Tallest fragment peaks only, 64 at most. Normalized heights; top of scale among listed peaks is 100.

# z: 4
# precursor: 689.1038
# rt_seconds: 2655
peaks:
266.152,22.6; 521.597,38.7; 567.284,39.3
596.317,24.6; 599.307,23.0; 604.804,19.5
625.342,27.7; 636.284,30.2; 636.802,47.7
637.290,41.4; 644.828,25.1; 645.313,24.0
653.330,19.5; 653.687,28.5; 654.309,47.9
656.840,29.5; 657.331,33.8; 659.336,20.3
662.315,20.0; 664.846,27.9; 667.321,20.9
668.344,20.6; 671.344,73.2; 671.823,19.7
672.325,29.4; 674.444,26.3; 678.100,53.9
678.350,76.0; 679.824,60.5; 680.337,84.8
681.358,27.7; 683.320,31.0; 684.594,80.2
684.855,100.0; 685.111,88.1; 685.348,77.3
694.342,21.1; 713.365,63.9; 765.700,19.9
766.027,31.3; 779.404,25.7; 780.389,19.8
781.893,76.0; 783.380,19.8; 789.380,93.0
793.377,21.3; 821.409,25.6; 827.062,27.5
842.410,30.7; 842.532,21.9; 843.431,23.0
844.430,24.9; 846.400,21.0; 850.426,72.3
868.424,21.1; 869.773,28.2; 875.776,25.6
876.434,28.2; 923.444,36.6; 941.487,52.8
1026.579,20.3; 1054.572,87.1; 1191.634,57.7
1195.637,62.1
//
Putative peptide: unidentified
Measured neutral mass: 2752.386 Da

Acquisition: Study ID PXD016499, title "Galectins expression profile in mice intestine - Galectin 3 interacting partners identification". The sample was taken from Mus musculus. Conditions of this sample: strain: C57BL/6; material: jejunum enterocytes. Proteins were subjected to digestion with trypsin. Peptide fragmentation: HCD.